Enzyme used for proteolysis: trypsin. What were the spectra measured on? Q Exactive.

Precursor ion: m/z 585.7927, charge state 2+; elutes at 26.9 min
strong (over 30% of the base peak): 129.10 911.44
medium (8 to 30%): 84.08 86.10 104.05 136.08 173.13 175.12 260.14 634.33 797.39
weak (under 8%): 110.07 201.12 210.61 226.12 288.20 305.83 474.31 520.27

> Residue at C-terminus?
R (arginine).

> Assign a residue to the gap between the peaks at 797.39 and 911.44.
Subtraction gives 114.05, which matches the residue mass of asparagine (N) (114.04).

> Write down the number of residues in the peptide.
It has 9 residues.

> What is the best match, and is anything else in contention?
1) MKNYC[Carbamidomethyl]SVIR	99%

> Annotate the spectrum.
175.12  y1
288.20  y2
474.31  y4
634.33  y5
797.39  y6
911.44  y7
520.27  y8++
260.14  b2
84.08  imm. K-NH3
86.10  imm. L/I
104.05  imm. M
136.08  imm. Y

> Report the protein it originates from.
60S ribosomal protein L3, putative (BN1205_068250, B9PMX8), residues 150 to 158.